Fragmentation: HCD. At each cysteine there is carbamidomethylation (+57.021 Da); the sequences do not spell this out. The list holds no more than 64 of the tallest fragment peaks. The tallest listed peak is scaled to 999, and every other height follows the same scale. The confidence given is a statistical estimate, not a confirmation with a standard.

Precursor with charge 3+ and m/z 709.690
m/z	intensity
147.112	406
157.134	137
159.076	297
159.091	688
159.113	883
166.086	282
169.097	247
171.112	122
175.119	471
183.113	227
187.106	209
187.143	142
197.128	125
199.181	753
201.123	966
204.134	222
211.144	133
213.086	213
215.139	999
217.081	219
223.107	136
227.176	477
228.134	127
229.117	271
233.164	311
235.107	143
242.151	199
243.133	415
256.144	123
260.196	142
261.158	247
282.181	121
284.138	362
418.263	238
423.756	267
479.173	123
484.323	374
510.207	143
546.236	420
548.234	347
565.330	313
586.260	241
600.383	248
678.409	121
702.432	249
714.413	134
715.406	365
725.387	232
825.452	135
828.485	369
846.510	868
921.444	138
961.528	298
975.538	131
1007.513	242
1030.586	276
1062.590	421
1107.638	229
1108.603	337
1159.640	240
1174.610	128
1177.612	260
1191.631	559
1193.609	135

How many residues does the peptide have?
Residues: 19.

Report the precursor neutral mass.
Taking the proton mass 1.00728 off the m/z and then multiplying by 3 gives 2126.048 Da.

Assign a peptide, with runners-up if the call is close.
SVYAEDAPWFDPAIFTIGK
Probability correct: 99%
Other possibilities: -

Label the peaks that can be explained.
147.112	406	y1
157.134	137	unknown
159.076	297	unknown
159.091	688	W immonium
159.113	883	y3²⁺
166.086	282	unknown
169.097	247	b2-H2O
171.112	122	unknown
175.119	471	unknown
183.113	227	unknown
187.106	209	b2
187.143	142	unknown
197.128	125	unknown
199.181	753	unknown
201.123	966	y4-NH3²⁺
204.134	222	y2
211.144	133	unknown
213.086	213	unknown
215.139	999	unknown
217.081	219	unknown
223.107	136	unknown
227.176	477	unknown
228.134	127	unknown
229.117	271	unknown
233.164	311	unknown
235.107	143	unknown
242.151	199	unknown
243.133	415	unknown
256.144	123	unknown
260.196	142	unknown
261.158	247	unknown
282.181	121	int PAI
284.138	362	unknown
418.263	238	y4
423.756	267	y8²⁺
479.173	123	int YAED
484.323	374	unknown
510.207	143	unknown
546.236	420	int PWFD
548.234	347	unknown
565.330	313	y5
586.260	241	unknown
600.383	248	unknown
678.409	121	y6
702.432	249	unknown
714.413	134	unknown
715.406	365	unknown
725.387	232	unknown
825.452	135	unknown
828.485	369	y8-H2O
846.510	868	y8
921.444	138	unknown
961.528	298	y9
975.538	131	unknown
1007.513	242	unknown
1030.586	276	unknown
1062.590	421	unknown
1107.638	229	unknown
1108.603	337	y10
1159.640	240	unknown
1174.610	128	unknown
1177.612	260	unknown
1191.631	559	unknown
1193.609	135	unknown

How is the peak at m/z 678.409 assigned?
m/z: 678.409 | Ion: y6 | Description: the last 6 residues (IFTIGK), charge 1+

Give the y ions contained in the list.
y1, y2, y3, y4, y5, y6, y8, y9 and y10.